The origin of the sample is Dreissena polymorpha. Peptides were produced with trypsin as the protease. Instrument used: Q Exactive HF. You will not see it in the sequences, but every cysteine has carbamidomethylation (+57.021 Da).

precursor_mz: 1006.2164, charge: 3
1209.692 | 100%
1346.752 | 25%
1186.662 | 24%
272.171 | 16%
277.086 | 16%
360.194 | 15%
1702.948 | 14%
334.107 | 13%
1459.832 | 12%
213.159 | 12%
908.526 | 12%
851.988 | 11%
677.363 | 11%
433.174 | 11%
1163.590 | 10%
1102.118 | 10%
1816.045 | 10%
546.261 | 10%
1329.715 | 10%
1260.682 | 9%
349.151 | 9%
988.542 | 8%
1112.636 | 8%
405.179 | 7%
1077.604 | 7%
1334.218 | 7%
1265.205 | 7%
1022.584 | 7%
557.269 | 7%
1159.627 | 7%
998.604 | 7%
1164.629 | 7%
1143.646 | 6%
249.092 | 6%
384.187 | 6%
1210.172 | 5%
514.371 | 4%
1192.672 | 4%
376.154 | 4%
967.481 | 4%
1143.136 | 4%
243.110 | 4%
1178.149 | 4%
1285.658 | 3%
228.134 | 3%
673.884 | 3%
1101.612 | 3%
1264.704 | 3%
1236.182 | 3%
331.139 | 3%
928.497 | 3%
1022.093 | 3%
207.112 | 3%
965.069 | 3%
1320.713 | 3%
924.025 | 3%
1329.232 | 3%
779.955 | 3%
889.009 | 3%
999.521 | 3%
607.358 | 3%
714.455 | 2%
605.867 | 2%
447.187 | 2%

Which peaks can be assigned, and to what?
- y4, 514.371
- y6 +AE, 714.455
- y9 +GNI, 998.604
- y10 +N, 1112.636
- y11 +P, 1209.692
- y12 +H, 1346.752
- y12^2, 673.884
- y13 +L, 1459.832
- y14^2 +V, 779.955
- y16 +GS, 1702.948
- y16^2, 851.988
- y17 +L, 1816.045
- y17^2, 908.526
- y18^2 +I, 965.069
- y19^2 +N, 1022.093
- y21^2 +NQ, 1143.136
- y22^2 +S, 1186.662
- y23^2 +V, 1236.182
- y24^2 +G, 1264.704
- y25^2 +E, 1329.232
- b2 +IV, 213.159
- b3 +M(ox), 360.194
- b5 +EG, 546.261
- y11-NH3, 1192.672
- y12-NH3, 1329.715
- y20-NH3^2, 1077.604
- y22-NH3^2, 1178.149
- y25-NH3^2, 1320.713
- internal-NI, 228.134
- internal-NQ, 243.110
- internal-M(ox)E-CO, 249.092
- internal-M(ox)E, 277.086
- internal-M(ox)EG, 334.107
- internal-VM(ox)E, 376.154
- internal-VM(ox)EG, 433.174
- y21^2 13C, 1143.646
- y24^2 13C, 1265.205

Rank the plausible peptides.
IVM(ox)EGVSNQNILGSVLHPNGNIAELLLR, probability 0.99

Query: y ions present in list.
y4, y6, y9, y10, y11, y12, y13, y14, y16, y17, y18, y19, y21, y22, y23, y24 and y25.